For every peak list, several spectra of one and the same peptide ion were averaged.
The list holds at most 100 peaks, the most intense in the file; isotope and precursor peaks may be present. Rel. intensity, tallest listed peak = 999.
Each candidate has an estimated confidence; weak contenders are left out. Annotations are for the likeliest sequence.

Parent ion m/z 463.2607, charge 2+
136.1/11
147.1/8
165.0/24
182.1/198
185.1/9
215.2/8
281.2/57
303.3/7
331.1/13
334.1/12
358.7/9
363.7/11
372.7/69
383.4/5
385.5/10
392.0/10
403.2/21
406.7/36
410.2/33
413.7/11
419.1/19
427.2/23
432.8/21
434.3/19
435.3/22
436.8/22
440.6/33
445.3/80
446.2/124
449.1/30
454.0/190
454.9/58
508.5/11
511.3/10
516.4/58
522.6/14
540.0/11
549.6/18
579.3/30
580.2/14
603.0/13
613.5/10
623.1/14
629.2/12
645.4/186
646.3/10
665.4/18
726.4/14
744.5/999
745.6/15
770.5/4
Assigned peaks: y1 = 182.1 | y2 = 281.2 | b6++ = 372.7 | b3 = 403.2 | y3 = 410.2 | prec-H2O++ = 454.0 | b4 = 516.4 | b5 = 645.4 | b5 isotope = 646.3 | b6 = 744.5 | b6 isotope = 745.6
Ranking:
#1 RFVIEVY, good, 95%
Modified residues: none | Elemental formula: C45H68N10O11 | Monoisotopic mass: 924.5069 Da | Intensity explained: 69% | Cleavages seen: 4 of 6 | Taxon: Schizosaccharomyces pombe | Residues the ladder does not order: R1-V3

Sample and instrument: The sample was obtained from Schizosaccharomyces pombe. Acquired with CID fragmentation. Fragment masses are of low resolution, good to about 0.5 m/z.